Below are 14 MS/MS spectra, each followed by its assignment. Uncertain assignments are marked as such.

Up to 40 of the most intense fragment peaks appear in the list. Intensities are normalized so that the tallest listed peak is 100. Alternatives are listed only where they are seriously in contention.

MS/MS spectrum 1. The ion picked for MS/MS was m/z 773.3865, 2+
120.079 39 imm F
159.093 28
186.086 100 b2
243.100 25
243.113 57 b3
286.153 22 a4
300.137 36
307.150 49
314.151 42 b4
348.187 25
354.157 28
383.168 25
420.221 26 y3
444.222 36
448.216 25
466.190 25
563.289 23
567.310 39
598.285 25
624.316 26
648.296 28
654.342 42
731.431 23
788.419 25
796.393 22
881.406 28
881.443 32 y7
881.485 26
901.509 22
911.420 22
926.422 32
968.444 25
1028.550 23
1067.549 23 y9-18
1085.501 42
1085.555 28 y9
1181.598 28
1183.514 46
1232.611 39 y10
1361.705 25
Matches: {"NAGAFGFNISFLC(+57.02)K": 0.90}
Calculated monoisotopic mass: 1544.7446 Da | Mass error: +9.0 ppm | Explained intensity: 32% | Source protein: Protein diaphanous homolog 1 (DIAPH1, O60610) | Location: 993-1006 | Residues the ladder does not order: N1-A2, G6-F7, N8-F11, L12-K14

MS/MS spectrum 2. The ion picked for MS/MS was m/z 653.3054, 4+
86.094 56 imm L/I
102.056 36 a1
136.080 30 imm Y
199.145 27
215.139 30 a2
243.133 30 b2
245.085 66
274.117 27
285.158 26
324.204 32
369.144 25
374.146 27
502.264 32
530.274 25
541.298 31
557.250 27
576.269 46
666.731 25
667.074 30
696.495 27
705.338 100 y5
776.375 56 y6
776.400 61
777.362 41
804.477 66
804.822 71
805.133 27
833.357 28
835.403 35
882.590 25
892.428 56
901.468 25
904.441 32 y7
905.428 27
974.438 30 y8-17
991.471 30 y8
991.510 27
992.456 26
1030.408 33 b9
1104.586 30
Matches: {"ELVDEEADEAYELLSQAESWQR": 0.90}
Calculated monoisotopic mass: 2609.1769 Da | Mass error: +6.0 ppm | Explained intensity: 31% | Source protein: Laminin subunit alpha-4 (LAMA4, Q16363) | Location: 441-462 | Residues the ladder does not order: E1-L2, V3-E9, A10-L14, E18-R22

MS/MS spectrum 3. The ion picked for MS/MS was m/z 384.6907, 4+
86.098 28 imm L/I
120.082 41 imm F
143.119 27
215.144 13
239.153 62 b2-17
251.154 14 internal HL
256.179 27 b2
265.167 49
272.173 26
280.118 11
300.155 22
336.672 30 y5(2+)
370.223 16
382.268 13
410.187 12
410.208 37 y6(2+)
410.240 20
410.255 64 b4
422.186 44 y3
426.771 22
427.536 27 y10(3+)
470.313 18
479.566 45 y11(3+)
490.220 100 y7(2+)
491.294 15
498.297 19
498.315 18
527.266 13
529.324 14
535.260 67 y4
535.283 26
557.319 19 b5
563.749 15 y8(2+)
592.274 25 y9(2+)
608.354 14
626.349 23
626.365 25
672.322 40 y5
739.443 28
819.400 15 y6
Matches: {"VRPGFC(+57.02)FHLC(+57.02)SR": 0.99}
Calculated monoisotopic mass: 1534.7286 Da | Mass error: +3.3 ppm | Explained intensity: 61% | Source protein: ATP-dependent RNA helicase A (DHX9, Q08211) | Location: 768-779 | Residues the ladder does not order: C10-R12

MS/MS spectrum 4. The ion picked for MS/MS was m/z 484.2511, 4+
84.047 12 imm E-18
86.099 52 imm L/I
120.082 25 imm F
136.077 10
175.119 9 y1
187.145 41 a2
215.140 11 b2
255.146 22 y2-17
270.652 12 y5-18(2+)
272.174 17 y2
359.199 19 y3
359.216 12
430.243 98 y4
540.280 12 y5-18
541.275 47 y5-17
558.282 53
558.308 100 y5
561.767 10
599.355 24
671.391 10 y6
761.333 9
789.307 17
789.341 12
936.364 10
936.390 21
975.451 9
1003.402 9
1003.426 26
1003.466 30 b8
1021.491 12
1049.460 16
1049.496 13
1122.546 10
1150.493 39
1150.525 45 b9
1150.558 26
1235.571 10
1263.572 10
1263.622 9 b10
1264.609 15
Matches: {"TLDSWRDEFLIQASPR": 0.99}
Calculated monoisotopic mass: 1932.9694 Da | Mass error: +3.1 ppm | Explained intensity: 60% | Source protein: Ras-related protein Rab-7a (RAB7A, P51149) | Location: 98-113 | Residues the ladder does not order: T1-L2, D3-E8

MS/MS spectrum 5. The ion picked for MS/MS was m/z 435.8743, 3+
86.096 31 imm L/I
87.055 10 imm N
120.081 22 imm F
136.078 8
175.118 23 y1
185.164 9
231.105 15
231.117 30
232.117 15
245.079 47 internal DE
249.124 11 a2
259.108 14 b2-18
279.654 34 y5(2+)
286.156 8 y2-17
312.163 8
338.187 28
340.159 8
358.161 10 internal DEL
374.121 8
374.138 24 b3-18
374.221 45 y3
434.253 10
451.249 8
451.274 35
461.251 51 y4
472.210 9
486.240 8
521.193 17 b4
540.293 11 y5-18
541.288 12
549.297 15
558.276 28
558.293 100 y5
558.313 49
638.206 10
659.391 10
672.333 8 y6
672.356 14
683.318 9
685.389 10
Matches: {"EFDELNPSAQR": 0.99}
Calculated monoisotopic mass: 1304.5997 Da | Mass error: +1.1 ppm | Explained intensity: 57% | Source protein: Sarcoplasmic/endoplasmic reticulum calcium ATPase 2 (ATP2A2, P16615) | Location: 656-666 | Residues the ladder does not order: E1-E4, A9-Q10

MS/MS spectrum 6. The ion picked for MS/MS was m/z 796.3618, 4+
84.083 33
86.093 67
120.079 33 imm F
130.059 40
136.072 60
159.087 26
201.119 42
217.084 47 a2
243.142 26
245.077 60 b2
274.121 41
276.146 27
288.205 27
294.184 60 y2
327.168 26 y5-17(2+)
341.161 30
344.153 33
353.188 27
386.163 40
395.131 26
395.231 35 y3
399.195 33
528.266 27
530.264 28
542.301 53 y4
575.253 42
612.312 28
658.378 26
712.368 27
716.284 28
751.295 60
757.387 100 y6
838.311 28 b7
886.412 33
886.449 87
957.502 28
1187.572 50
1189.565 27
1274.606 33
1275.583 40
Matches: {"DEYDDLSDLTAAQQETLSDWESQFTFK": 0.60, "another sequence or form": 0.40}

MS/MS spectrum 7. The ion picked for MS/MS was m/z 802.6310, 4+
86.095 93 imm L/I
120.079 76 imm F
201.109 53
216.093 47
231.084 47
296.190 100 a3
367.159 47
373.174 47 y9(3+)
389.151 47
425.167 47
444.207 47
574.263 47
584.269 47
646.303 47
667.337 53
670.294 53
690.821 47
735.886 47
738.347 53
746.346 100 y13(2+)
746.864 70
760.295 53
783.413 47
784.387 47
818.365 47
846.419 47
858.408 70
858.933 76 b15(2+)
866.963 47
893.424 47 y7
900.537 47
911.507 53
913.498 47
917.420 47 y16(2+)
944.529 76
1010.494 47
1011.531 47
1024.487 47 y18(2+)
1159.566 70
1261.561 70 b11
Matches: {"(-17.03)-QVISC(+57.02)DKSVC(+57.02)TLQITDTTGSHQFPAM(+15.99)QR": 0.60, "another sequence or form": 0.40}

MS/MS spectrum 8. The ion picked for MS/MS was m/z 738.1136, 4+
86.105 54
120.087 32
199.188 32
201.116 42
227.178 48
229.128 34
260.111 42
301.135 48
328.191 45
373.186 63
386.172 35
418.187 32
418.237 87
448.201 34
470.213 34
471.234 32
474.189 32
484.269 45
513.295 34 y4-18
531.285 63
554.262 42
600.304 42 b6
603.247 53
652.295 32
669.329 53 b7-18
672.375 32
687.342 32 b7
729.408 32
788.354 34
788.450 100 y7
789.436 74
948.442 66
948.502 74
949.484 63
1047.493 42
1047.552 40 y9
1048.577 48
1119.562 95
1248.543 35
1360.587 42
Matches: {"ISGNLDSPEGGFDAIMQVAVC(+57.02)GSLIGWR": 0.60, "another sequence or form": 0.40}

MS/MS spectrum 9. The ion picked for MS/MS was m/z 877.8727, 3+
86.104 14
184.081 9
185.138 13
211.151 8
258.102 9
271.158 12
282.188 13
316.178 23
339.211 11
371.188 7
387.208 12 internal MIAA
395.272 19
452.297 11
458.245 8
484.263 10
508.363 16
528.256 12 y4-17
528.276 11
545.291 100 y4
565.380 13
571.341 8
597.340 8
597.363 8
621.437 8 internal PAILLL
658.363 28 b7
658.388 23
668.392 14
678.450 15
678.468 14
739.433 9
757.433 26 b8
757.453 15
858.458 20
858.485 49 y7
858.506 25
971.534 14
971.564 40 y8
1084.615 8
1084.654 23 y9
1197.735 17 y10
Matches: {"ALMIAASVLGLPAILLLLTVLPC(+57.02)IR": 0.90}
Calculated monoisotopic mass: 2630.5995 Da | Mass error: -1.2 ppm | Explained intensity: 45% | Source protein: Claudin-11 (CLDN11, O75508) | Location: 83-107 | Residues the ladder does not order: A1-S7, L9-L15, T19-L21, P22-R25

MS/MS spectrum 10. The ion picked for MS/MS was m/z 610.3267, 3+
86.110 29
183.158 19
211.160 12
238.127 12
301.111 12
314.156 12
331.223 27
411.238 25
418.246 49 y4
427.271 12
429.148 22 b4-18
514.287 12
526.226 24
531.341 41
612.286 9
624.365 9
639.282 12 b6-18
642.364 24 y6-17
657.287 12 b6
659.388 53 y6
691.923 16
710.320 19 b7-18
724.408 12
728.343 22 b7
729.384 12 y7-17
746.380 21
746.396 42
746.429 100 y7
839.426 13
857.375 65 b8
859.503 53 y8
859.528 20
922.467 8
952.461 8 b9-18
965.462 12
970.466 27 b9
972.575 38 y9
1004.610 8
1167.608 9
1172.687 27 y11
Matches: {"EAMDPIAELLSQLSGVR": 0.90}
Calculated monoisotopic mass: 1827.9400 Da | Mass error: +10.0 ppm | Explained intensity: 56% | Source protein: E3 ubiquitin-protein ligase KCMF1 (KCMF1, Q9P0J7) | Location: 194-210 | Residues the ladder does not order: E1-I6, Q12-L13, S14-R17

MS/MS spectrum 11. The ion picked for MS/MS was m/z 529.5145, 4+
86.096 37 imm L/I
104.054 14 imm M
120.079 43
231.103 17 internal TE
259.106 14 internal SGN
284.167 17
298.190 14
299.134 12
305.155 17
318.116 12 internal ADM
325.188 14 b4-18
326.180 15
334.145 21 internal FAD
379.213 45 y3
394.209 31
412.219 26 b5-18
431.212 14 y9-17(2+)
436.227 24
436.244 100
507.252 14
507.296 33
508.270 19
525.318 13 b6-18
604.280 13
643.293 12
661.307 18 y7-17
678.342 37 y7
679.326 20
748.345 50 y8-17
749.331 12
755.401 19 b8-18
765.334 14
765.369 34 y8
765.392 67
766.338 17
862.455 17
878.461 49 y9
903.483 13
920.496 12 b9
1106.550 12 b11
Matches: {"AGTLSITEFADMLSGNAGGFR": 0.90}
Calculated monoisotopic mass: 2114.0103 Da | Mass error: +8.8 ppm | Explained intensity: 47% | Source protein: Plectin (PLEC, Q15149) | Location: 4361-4381 | Residues the ladder does not order: A1-F9, A10-D11, G15-G18, G19-R21

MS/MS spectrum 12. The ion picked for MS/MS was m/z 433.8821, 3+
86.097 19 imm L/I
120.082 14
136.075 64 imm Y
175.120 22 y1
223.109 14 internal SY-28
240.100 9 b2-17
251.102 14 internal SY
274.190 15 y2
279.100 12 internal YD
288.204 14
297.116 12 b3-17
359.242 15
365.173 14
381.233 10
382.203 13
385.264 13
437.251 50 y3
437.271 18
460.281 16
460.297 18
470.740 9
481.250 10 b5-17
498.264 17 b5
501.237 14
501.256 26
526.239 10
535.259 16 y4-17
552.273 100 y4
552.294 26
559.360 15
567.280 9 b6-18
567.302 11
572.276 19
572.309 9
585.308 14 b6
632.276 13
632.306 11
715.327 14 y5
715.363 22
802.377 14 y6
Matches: {"QQGLASYDYVR": 0.99}
Calculated monoisotopic mass: 1298.6255 Da | Mass error: -0.8 ppm | Explained intensity: 56% | Source protein: Plectin (PLEC, Q15149) | Location: 3771-3781 | Residues the ladder does not order: Q1-A5

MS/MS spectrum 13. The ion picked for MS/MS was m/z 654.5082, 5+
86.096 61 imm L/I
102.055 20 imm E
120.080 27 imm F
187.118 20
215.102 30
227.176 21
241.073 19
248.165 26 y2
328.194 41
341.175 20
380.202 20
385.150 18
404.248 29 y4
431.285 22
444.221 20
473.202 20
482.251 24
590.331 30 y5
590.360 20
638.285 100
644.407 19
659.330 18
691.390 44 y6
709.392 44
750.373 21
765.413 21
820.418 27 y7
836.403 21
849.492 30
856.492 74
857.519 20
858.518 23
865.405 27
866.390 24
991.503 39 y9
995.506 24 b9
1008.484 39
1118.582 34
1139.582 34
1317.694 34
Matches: {"SGTIFDNFLITNDEAYAEEFGNETWGVTK": 0.60, "another sequence or form": 0.40}

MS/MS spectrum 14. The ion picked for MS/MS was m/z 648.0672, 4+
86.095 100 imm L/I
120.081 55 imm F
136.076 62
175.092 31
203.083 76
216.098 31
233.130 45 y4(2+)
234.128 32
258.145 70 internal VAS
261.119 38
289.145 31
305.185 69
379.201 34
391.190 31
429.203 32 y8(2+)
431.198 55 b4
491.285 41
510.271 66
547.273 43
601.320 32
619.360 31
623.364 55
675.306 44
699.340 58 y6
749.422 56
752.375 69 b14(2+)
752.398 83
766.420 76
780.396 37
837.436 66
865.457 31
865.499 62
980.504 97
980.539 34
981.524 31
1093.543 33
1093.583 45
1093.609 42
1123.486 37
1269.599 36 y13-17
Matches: {"MEVASEKKTDPSSLGATSASFNFGK": 0.60, "another sequence or form": 0.40}

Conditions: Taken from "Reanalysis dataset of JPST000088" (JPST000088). The sample is from Homo sapiens. Human dermal fibroblast proteome digested, analysed without prefractionation on a two-meter-long monolithic silica C18 capillary column coupled to a TripleTOF 5600; searched with ProteinPilot, X!Tandem and Comet at 1% FDR. Enzyme used for proteolysis: trypsin. Data acquired on TripleTOF 5600.